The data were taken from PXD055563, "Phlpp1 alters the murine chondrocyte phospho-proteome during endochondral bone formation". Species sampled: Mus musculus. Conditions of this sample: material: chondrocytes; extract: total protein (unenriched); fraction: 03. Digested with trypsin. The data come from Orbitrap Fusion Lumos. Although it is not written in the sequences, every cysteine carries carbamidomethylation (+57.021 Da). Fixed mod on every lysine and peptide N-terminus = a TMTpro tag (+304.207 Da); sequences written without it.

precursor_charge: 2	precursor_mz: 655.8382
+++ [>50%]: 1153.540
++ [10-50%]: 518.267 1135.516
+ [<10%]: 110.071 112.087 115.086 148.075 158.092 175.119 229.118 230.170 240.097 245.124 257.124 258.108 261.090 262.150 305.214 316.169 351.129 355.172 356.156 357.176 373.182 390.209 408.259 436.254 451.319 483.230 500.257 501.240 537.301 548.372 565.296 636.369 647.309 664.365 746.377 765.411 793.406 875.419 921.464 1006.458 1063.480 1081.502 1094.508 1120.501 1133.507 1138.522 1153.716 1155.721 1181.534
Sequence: MEVEQQSR - 0.99
Formula: C47[13C]7H92N14[15N]2O19S | Calculated monoisotopic mass: 1309.6621 Da | Error: -0.2 ppm | Explained intensity: 33% | Bond coverage: 7 of 7 | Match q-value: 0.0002 | Source protein: Unconventional myosin-XVIIIa (Myo18a, Q9JMH9) | Protein's organism: Mus musculus | Observed mass: 1309.662 Da
Peak identities:
112.087	imm R-NH3
158.092	y1-NH3
175.119	y1
245.124	y2-NH3
262.150	y2
305.214	tag ion
357.176	int VEQ
373.182	y3-NH3
390.209	y3
408.259	a1
436.254	b1
500.257	y4-H2O
501.240	y4-NH3
518.267	y4
537.301	a2
565.296	b2
636.369	a3
647.309	y5
664.365	b3
746.377	y6
765.411	a4
793.406	b4
875.419	y7
921.464	b5